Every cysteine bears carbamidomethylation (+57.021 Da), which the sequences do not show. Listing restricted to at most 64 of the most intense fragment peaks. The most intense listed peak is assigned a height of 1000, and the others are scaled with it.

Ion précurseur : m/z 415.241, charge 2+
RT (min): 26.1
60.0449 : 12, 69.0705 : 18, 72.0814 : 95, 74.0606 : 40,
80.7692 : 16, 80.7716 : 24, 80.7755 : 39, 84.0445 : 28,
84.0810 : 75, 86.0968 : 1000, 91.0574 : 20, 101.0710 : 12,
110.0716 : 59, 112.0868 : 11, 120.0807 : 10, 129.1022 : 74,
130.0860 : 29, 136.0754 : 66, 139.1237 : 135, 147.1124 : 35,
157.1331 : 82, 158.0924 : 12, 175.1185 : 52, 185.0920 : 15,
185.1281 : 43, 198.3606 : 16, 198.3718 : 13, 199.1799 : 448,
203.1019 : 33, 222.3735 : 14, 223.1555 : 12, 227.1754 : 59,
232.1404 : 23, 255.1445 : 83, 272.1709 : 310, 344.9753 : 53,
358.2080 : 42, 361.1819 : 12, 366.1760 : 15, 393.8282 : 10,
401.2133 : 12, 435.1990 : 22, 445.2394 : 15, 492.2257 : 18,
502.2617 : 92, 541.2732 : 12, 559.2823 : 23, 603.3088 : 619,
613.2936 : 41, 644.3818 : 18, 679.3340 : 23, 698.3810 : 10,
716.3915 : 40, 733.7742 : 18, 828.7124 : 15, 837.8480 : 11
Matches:
1. LITTEPR (confidence 99%)
Theoretical neutral mass: 828.4705 Da
Cleavages seen: 6 of 6
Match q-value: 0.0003
Peak annotations:
ion	m/z
imm. L/I	86.0968
y5	603.3088
a2	199.1799
y2	272.1709
y4	502.2617
y2-NH3	255.1445
b2	227.1754
y1	175.1185
y6	716.3915
imm. T	74.0606
int. TT	203.1019
imm. E-H2O	84.0445
int. TT-H2O	185.0920
y1-NH3	158.0924
y3	401.2133
imm. R-NH3	112.0868
y6-H2O	698.3810

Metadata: The sample was prepared from Schistosoma mansoni. The sample: material: esophageal fragment of adult worm; time: adult, 45 days after mouse infection. Cleavage enzyme: trypsin. Spectra were acquired on Q Exactive HF.